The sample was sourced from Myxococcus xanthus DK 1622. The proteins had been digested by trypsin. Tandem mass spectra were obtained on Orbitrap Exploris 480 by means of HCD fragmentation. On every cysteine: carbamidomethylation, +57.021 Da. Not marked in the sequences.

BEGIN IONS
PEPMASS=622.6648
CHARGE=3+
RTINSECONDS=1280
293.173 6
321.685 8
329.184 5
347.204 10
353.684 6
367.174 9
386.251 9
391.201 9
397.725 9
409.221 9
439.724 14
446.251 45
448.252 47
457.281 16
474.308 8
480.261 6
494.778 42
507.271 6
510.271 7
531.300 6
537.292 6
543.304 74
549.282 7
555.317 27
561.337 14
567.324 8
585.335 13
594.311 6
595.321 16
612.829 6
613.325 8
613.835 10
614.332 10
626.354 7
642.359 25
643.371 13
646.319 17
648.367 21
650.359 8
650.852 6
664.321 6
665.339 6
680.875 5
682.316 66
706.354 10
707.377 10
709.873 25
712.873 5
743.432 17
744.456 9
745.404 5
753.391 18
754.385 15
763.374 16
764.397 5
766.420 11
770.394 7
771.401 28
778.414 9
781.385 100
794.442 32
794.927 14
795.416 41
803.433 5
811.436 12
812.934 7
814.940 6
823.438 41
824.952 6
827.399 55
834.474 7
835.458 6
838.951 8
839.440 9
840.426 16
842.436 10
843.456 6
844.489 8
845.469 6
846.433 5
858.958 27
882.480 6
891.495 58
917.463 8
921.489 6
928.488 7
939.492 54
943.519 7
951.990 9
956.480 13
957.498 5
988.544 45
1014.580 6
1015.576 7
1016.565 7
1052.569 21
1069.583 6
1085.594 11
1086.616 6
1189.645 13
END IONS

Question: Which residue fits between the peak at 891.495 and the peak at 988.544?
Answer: Between the peaks lies a gap of 97.049, matching proline (P), for which the residue mass is 97.053.

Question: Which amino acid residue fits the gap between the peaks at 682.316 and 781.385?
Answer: Gap: 99.069 | Match: valine (V) | Residue mass: 99.068

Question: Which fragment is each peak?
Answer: 391.201 = b8^2; 397.725 = y8^2; 409.221 = b4; 439.724 = b9^2; 446.251 = y9^2; 494.778 = y10^2; 510.271 = b5; 543.304 = y11^2; 549.282 = b6-H2O; 555.317 = y5; 626.354 = y6; 650.359 = y13^2; 682.316 = b7; 753.391 = b16^2; 763.374 = b8-H2O; 781.385 = b8; 794.442 = y8; 891.495 = y9; 988.544 = y10; 1085.594 = y11

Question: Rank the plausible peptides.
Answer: HASLTGDVPPPPAAPPDVK
Match probability: 0.99
Looks chimeric with: KASVAQGEAGGITQHIGAYSITTAR (4+), giving 347.204 = y3; 448.252 = y4; 457.281 = b5; 561.337 = y5; 585.335 = b6; 642.359 = b7; 648.367 = y6; 771.401 = b8; 811.436 = y7; 842.436 = b9; 939.492 = y9; 956.480 = b11; 1052.569 = y10